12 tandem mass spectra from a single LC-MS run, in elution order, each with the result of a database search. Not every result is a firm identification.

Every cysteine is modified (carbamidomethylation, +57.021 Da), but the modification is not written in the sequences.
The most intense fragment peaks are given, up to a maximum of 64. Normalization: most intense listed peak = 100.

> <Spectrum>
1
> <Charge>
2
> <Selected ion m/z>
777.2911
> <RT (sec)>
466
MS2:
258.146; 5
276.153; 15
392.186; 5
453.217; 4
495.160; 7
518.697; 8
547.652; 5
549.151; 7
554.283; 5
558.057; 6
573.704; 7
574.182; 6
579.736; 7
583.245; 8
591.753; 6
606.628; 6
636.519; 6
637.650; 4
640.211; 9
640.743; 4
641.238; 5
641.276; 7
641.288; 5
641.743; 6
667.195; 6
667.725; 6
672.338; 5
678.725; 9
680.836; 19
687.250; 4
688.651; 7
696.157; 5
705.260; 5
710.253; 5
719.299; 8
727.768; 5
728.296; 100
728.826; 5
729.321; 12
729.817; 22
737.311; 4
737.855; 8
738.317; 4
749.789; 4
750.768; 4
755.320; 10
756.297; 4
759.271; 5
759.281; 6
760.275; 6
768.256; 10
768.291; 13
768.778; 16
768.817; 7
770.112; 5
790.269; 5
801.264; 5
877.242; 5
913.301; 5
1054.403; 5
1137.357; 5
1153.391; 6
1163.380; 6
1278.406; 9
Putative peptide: GSEKS(ph)DDNSYDEK
Confidence in the match: 98%
Modifications: phosphorylation on S5
Chemical formula: C58H89N16O32P
Explained intensity: 41%
Taxon: Homo sapiens
Measured neutral mass: 1552.568 Da
Fragment annotation:
parent-98^2+	728.30
parent-17^2+	768.78
y2	276.15
parent-18^2+	768.29
y6	755.32
b11	1278.41
y5	641.28
y10-98^2+	591.75
b6-17	667.20
b10	1163.38
y9-98	1054.40
y11^2+	705.26
y2-18	258.15
b8	913.30
y10^2+	640.74
y6-18	737.31

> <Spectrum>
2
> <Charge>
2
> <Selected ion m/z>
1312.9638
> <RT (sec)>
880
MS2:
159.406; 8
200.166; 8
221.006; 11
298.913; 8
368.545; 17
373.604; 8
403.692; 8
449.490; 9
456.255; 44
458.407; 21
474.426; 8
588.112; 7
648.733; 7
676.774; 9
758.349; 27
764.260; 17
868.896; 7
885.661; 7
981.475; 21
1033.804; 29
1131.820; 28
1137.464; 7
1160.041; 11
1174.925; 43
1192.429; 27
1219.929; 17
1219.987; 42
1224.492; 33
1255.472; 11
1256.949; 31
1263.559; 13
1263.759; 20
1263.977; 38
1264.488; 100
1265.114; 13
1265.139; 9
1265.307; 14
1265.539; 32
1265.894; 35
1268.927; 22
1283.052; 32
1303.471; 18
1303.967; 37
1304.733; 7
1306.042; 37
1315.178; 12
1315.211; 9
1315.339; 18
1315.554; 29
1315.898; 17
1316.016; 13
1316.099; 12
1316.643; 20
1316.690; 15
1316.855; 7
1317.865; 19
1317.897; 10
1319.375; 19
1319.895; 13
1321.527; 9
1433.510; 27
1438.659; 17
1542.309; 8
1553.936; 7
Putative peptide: ADRLEGDRS(ph)EGS(ph)GQENENEDEE
Confidence in the match: 60%
Measured neutral mass: 2623.913 Da
Fragment annotation:
parent-98^2+ M+1	1264.49
b4	456.26
b20^2+	1174.93
parent-98^2+	1263.98
parent-18^2+	1303.97
y10	1192.43
b12	1433.51
y21-17^2+	1268.93
y6	764.26
y20^2+	1219.93

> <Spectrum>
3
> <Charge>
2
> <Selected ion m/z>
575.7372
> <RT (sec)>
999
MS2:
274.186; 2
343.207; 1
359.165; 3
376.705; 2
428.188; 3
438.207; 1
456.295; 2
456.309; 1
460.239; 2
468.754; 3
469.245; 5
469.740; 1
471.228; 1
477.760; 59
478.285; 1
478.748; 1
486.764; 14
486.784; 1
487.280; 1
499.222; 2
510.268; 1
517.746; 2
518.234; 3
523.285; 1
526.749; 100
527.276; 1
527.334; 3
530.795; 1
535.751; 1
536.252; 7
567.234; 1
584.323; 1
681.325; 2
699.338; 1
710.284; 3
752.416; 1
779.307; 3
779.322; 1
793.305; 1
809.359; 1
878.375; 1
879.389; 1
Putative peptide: RSDS(ph)AIS(ph)VR
Confidence in the match: 98%
Modifications: phosphorylation on S4 and phosphorylation on S7
Chemical formula: C39H73N15O21P2
Explained intensity: 54%
Taxon: Homo sapiens
Measured neutral mass: 1149.460 Da
Fragment annotation:
parent-98^2+	526.75
y4-18	536.25
b7-98	779.31
y5-98	527.33
b6	710.28
b4-98	428.19
b3	359.17
y4-98	456.30
b5-98	499.22
y2	274.19
y3-98	343.21
b8-98	878.38
parent-17^2+	567.23
y7-98	809.36

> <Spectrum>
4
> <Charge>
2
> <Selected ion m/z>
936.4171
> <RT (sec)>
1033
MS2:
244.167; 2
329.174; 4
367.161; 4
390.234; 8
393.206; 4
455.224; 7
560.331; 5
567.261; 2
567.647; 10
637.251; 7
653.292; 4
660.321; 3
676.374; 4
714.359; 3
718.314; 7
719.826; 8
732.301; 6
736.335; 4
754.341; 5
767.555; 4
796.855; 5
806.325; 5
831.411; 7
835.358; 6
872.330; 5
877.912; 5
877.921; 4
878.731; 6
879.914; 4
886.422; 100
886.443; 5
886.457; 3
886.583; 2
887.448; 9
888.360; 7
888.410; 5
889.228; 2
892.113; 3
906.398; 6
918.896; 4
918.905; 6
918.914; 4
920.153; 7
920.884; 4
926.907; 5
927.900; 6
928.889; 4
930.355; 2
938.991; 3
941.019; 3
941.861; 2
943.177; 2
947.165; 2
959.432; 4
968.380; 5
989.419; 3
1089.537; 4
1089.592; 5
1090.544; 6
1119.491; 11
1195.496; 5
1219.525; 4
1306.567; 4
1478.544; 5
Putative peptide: (pyro)-QPASAQSTPSTTPHSS(ph)PK
Confidence in the match: 55%
Close rivals: (pyro)-QPASAQSTPSTTPHS(ph)SPK, probability 25%
The doubt is over which residue is modified.
Taxon: Homo sapiens
Measured neutral mass: 1870.820 Da
Fragment annotation (best match):
parent-17^2+	927.90
y6	732.30
y15^2+	796.86
b8	754.34
b16-17^2+	806.33
b7	653.29
y11	1219.53
b8-18	736.34
b4	367.16
y12	1306.57
y2	244.17

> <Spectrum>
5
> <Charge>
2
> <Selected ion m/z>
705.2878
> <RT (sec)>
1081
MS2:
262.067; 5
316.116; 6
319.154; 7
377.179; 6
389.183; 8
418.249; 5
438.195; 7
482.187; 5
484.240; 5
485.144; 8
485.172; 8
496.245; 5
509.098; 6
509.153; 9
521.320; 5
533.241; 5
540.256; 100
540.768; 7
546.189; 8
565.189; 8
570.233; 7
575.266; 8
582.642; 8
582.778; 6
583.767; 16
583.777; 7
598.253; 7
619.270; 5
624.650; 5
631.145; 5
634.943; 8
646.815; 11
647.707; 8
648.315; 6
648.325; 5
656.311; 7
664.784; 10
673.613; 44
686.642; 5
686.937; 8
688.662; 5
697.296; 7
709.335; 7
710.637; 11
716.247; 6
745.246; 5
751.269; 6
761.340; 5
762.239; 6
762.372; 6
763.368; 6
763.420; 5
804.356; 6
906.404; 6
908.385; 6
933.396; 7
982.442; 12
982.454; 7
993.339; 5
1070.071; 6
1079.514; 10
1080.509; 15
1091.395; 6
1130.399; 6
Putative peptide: Y(ph)SPGYNTEVGDK
Confidence in the match: 80%
Close rivals: YS(ph)PGYNTEVGDK, probability 20%
The doubt is over which residue is modified.
Taxon: Homo sapiens
Measured neutral mass: 1408.561 Da
Fragment annotation (best match):
y10^2+	540.26
y11^2+	583.77
y9	982.44
y10	1079.51
b4	485.14
y11-17^2+	575.27
b10-18	1130.40
b6	762.24
y8-17	908.39
b9	1091.40
y6	648.32
y7	762.37

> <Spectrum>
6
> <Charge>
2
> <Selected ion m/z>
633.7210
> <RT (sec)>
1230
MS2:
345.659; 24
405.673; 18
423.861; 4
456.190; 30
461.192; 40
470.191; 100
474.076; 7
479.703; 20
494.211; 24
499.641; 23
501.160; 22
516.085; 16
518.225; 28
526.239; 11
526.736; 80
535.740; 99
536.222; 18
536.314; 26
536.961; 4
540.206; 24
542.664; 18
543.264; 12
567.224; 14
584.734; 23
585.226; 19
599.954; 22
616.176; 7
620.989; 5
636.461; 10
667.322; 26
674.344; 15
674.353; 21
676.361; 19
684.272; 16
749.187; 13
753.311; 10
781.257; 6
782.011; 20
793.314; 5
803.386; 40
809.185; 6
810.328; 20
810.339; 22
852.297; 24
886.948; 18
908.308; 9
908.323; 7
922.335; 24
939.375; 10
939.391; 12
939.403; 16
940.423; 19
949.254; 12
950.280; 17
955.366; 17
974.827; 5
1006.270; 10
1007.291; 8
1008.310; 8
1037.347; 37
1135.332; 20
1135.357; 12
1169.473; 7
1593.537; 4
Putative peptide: S(ph)S(ph)EEREAGEI
Confidence in the match: 90%
Modifications: phosphorylation on S1 and phosphorylation on S2
Chemical formula: C43H73N13O27P2
Explained intensity: 10%
Taxon: Homo sapiens
Measured neutral mass: 1265.427 Da
Fragment annotation:
y7	803.39
b9-98	1037.35
b9	1135.33
y6	674.34
b5	749.19
b8-98	908.31

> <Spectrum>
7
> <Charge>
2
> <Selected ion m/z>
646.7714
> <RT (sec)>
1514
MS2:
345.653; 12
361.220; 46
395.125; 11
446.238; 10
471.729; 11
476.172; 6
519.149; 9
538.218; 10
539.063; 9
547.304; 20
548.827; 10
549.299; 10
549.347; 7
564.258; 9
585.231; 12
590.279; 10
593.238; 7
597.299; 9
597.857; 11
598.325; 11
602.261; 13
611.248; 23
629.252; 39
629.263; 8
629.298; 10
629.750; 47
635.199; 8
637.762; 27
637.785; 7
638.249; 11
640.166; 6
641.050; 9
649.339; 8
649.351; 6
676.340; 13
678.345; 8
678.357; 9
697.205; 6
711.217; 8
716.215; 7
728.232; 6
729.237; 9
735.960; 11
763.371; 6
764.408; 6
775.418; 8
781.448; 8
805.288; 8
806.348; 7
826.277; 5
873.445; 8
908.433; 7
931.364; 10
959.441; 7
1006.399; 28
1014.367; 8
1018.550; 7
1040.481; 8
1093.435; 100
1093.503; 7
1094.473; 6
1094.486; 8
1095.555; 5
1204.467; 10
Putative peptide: AQSY(ph)DTWVSR
Confidence in the match: 99%
Modifications: phosphorylation on Y4
Chemical formula: C53H78N15O21P
Explained intensity: 36%
Taxon: Homo sapiens
Measured neutral mass: 1291.528 Da
Fragment annotation:
y8	1093.44
y3	361.22
y7	1006.40
parent-18^2+	637.76
y9^2+	611.25
y4	547.30
parent-17^2+	638.25
y9-17	1204.47
y8-18^2+	538.22
b8-17	1014.37
b6-18	728.23
y6	763.37

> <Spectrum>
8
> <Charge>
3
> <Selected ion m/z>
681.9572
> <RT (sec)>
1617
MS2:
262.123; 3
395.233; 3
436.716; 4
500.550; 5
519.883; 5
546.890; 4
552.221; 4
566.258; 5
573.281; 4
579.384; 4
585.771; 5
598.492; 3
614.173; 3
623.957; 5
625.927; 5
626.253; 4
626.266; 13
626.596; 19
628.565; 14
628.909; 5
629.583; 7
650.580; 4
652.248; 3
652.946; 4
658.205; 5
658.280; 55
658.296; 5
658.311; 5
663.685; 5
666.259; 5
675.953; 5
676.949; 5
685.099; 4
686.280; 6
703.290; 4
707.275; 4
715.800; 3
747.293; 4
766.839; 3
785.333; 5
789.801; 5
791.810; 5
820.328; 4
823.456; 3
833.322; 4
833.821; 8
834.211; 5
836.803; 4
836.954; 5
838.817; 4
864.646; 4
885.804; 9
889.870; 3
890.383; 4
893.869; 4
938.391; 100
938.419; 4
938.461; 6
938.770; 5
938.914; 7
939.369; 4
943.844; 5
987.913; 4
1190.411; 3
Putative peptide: APPLSSSTIHY(ph)ECVDCK
Confidence in the match: 90%
Modifications: phosphorylation on Y11
Chemical formula: C83H131N22O32PS2
Explained intensity: 42%
Taxon: Homo sapiens
Measured neutral mass: 2042.850 Da
Fragment annotation:
y15^2+	938.39
y16^3+	658.28
y13^2+ M+1	833.82
y12^2+	789.80
y15^3+	625.93
parent-18^3+	675.95
y13^2+	833.32
y9^2+	652.25
y8	1190.41
internal PPLS	395.23
y14^2+	889.87

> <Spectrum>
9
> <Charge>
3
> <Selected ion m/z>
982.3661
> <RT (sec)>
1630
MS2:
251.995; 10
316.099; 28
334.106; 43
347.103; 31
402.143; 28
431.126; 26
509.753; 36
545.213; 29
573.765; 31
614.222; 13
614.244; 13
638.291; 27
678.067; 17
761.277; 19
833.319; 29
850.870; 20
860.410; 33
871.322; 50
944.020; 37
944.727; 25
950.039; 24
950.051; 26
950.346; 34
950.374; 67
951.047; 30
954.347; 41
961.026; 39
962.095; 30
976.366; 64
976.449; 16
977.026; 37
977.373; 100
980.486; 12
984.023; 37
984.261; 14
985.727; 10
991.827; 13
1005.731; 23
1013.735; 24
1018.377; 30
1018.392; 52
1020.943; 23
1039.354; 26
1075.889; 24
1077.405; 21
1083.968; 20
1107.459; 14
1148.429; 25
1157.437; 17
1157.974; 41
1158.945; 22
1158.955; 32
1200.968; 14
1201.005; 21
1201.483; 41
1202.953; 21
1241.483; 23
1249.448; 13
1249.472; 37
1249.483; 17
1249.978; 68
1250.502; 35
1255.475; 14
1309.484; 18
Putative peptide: EGM(ox)NPSYDEY(ph)ADSDEDQHDAYLER
Confidence in the match: 80%
Close rivals: EGM(ox)NPSYDEYADSDEDQHDAY(ph)LER, probability 5%
The doubt is over which residue is modified.
Taxon: Homo sapiens
Measured neutral mass: 2944.076 Da
Fragment annotation (best match):
y20^2+ M+1	1249.98
parent-18^3+	976.37
b3	334.11
parent-64^3+	961.03
y20^2+	1249.47
y9^2+	573.77
y16^2+	1018.38
b5	545.21
b3-18	316.10
y10^2+	638.29
b4-17	431.13
b9	1039.35
y18-18^2+	1148.43
y17^2+	1075.89
y18^2+	1157.44
b6-18	614.22

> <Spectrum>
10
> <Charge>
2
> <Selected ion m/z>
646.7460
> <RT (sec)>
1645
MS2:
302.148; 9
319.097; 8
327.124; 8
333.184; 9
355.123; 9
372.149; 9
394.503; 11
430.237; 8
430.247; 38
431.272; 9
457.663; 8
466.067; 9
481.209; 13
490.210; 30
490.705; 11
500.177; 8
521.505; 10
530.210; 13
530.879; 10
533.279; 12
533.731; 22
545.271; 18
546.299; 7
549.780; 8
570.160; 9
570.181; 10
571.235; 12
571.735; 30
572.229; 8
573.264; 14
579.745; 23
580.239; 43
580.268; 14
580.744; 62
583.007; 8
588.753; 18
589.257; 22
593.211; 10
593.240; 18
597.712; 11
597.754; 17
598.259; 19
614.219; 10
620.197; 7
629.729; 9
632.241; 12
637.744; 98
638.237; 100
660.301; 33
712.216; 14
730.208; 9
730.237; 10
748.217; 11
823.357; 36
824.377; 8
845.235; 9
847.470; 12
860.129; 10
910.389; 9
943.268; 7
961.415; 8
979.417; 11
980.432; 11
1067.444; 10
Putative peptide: QSS(ph)SYDDPWK
Confidence in the match: 80%
Close rivals: QS(ph)SSYDDPWK, probability 10%
The doubt is over which residue is modified.
Taxon: Homo sapiens
Measured neutral mass: 1291.477 Da
Fragment annotation (best match):
parent-17^2+	638.24
parent-18^2+	637.74
y3	430.25
y6	823.36
y5	660.30
y8-98^2+	490.21
y9-98^2+	533.73
parent-98^2+ M+1	598.26
y4	545.27
parent-98^2+	597.75
b6	748.22
y8-98	979.42
b7-18	845.24
y7	910.39
b6-18	730.21
b4-98	372.15
b8-17	943.27

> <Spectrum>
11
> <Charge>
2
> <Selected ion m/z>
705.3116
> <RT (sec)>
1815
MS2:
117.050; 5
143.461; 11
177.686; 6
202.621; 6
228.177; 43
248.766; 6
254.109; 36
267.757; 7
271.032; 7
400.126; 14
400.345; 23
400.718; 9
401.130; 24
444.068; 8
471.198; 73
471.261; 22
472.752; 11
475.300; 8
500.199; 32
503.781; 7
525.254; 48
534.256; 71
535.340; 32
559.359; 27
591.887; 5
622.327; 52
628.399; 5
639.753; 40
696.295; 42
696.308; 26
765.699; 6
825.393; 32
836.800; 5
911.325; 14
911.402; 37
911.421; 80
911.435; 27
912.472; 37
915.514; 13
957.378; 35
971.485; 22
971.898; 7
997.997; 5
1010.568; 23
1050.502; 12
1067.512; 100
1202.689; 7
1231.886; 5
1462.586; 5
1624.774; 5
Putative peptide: Y(ph)VGVSSDSVGGFR
Confidence in the match: 90%
Modifications: phosphorylation on Y1
Chemical formula: C58H89N16O23P
Explained intensity: 34%
Taxon: Homo sapiens
Measured neutral mass: 1408.609 Da
Fragment annotation:
y11	1067.51
y9	911.42
y11^2+	534.26
y6	622.33
y11-18^2+	525.25
parent-18^2+	696.31
b3	400.13
y11-17	1050.50

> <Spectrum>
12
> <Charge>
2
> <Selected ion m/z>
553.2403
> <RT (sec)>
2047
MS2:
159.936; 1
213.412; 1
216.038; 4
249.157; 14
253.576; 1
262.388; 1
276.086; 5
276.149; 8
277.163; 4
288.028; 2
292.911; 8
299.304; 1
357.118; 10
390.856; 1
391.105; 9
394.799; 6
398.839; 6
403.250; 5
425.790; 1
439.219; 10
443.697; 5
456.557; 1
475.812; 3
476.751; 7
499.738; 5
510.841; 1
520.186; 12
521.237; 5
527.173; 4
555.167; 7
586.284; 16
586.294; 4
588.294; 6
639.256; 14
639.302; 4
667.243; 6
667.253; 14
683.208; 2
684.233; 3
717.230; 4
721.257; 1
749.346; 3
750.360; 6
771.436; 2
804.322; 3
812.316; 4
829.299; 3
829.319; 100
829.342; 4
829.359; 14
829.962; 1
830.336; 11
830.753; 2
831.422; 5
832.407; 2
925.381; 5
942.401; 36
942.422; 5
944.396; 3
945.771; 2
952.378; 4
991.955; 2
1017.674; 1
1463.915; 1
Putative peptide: YIY(ph)FYEK
Confidence in the match: 95%
Modifications: phosphorylation on Y3
Chemical formula: C53H69N8O16P
Explained intensity: 54%
Taxon: Homo sapiens
Measured neutral mass: 1104.466 Da
Fragment annotation:
y5	829.32
y6	942.40
y4	586.28
b4	667.25
a2	249.16
a4	639.26
b3	520.19
y3	439.22
internal IY(ph)	357.12
internal Y(ph)F	391.11
y6-17	925.38
internal Y(ph)FYE	683.21

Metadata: Organism of origin: Homo sapiens. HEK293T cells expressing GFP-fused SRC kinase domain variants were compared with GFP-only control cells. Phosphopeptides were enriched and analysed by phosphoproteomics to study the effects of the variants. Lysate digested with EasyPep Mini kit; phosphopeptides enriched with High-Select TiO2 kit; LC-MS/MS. The sample: strain: HEK293T; material: cell lysate; extract: TiO2 phosphopeptide enrichment. Proteins were cut into peptides with trypsin.